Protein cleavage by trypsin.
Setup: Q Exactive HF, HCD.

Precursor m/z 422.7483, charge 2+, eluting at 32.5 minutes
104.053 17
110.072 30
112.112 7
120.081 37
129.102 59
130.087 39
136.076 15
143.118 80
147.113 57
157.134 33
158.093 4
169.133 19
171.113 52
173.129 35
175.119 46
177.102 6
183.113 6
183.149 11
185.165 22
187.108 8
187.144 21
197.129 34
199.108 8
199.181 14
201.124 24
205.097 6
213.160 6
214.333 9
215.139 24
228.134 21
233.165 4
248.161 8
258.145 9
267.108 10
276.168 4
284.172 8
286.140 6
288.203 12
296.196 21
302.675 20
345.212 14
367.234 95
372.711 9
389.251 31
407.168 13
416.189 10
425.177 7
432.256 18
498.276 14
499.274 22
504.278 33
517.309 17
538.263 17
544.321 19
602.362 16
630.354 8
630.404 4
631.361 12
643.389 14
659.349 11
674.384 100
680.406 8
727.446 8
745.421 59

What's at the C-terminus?
The residue is arginine (R).

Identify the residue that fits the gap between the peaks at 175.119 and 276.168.
The spacing comes out at 101.049. That corresponds to threonine (T), residue mass 101.048.

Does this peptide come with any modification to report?
Nope.

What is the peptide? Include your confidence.
#1 VAGLDITR: confident, 99%

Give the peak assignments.
143.118 a2
158.093 y1-NH3
171.113 b2
175.119 y1
228.134 b3
276.168 y2
286.140 int GLD
389.251 y3
504.278 y4
674.384 y6
745.421 y7

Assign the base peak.
Identity of m/z 674.384: y6 - the last 6 residues (GLDITR), charge 1+.

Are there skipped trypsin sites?
Missed cleavages: none.